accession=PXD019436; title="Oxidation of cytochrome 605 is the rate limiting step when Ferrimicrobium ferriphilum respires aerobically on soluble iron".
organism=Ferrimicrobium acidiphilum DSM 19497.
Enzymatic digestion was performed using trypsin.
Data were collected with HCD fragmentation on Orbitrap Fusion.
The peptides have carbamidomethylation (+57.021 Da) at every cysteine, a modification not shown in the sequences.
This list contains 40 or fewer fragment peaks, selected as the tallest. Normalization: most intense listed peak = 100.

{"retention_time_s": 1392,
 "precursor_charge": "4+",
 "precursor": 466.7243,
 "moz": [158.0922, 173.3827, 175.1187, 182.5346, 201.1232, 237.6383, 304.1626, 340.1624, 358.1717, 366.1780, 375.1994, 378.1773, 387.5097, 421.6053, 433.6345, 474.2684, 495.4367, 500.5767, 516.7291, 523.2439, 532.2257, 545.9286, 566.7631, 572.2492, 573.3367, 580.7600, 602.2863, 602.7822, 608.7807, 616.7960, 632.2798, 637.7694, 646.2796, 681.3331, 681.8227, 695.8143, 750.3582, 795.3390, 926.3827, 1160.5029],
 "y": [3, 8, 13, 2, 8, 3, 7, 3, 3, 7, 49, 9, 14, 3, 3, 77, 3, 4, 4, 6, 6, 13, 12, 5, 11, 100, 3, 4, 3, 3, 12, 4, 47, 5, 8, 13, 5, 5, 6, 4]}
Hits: {"DIHHEDREQMVVAER": "very strong"}
Modifications: none
Elemental formula: C76H122N26O27S
Mass error: -0.7 ppm
Backbone bonds with an ion: 11 of 14
Protein: 18 kDa heat shock protein (FEAC_27360, A0A0D8FTF7)
Position in protein: 68-82
Taxon: Ferrimicrobium acidiphilum
Neutral mass: 1862.868 Da
Annotated peaks:
158.0922,y1-NH3
175.1187,y1
201.1232,a2
237.6383,y4++
304.1626,y2
358.1717,y3-NH3
366.1780,b3
375.1994,y3
387.5097,b9+++
474.2684,y4
516.7291,b8++
545.9286,y13+++
572.2492,b9-NH3++
573.3367,y5
580.7600,b9++
632.2798,b5
637.7694,b10-NH3++
646.2796,b10++
681.3331,y11++
695.8143,b11++
1160.5029,b9